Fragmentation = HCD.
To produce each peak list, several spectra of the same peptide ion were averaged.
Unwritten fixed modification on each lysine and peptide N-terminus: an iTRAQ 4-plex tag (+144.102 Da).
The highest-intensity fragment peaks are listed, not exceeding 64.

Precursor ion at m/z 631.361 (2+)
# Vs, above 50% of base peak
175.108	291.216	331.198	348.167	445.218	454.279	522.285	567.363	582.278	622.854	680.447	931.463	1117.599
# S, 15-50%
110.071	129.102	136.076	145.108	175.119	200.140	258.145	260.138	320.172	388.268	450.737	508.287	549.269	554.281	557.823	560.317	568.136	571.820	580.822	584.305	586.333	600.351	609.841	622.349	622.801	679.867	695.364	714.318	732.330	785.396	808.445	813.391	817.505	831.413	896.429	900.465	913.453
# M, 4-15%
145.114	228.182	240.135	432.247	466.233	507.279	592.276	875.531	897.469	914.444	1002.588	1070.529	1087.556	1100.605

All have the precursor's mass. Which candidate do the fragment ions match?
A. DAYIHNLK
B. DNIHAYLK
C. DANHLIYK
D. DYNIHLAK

C

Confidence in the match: high, 99%
Annotation:
m/z 110.071: immonium H
m/z 136.076: immonium Y
m/z 145.108: cleaved tag
m/z 260.138: b_1
m/z 291.216: y_1
m/z 445.218: b_3
m/z 454.279: y_2
m/z 554.281: a_4
m/z 567.363: y_3
m/z 582.278: b_4
m/z 622.854: p-NH3(2+)
m/z 680.447: y_4
m/z 695.364: b_5
m/z 808.445: b_6
m/z 817.505: y_5
m/z 1002.588: y_7